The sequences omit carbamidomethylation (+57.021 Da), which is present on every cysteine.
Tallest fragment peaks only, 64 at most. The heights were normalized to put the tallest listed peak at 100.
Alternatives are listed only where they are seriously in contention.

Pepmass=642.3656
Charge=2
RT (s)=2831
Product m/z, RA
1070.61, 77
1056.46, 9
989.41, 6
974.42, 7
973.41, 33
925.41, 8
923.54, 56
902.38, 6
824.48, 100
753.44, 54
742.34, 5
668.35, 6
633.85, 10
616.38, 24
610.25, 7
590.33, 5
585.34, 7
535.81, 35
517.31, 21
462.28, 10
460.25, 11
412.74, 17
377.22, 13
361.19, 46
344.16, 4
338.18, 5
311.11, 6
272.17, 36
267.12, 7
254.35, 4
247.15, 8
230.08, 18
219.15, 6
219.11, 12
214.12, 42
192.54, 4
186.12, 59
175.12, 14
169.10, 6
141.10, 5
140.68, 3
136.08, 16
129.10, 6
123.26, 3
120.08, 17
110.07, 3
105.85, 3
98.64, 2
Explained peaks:
175.12: y1 +R
517.31: y4 +TQL
616.38: y5 +V
753.44: y6 +H
377.22: y6 2+
824.48: y7 +A
412.74: y7 2+
923.54: y8 +V
462.28: y8 2+
1070.61: y9 +F
535.81: y9 2+
585.34: y10 2+ +V
214.12: b2 +NV
361.19: b3 +F
460.25: b4 +V
668.35: b6 +AH
344.16: b3-NH3
186.12: a2
633.85: precursor-NH3 2+
219.15: int(VF-CO)
247.15: int(VF)
338.18: int(HVT)
110.07: H immonium
120.08: F immonium
Possible sequences:
1. NVFVAHVTQLR (confident)
Precursor mass error: +1.6 ppm | Intensity explained: 75% | Taxon: Toxoplasma gondii | Measured neutral mass: 1282.717 Da | Residues whose order the peaks leave open: T8-L10

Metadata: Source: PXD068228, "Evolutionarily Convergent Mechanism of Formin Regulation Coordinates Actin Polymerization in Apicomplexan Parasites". The sample analysed here came from Toxoplasma gondii ME49. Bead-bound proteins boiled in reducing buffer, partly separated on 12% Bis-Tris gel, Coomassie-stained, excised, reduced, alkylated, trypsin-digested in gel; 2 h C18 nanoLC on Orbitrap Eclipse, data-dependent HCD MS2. The sample: strain: ME49; extract: in-gel tryptic digest. The digest was prepared with trypsin. Mass spectrometer used: Orbitrap Eclipse.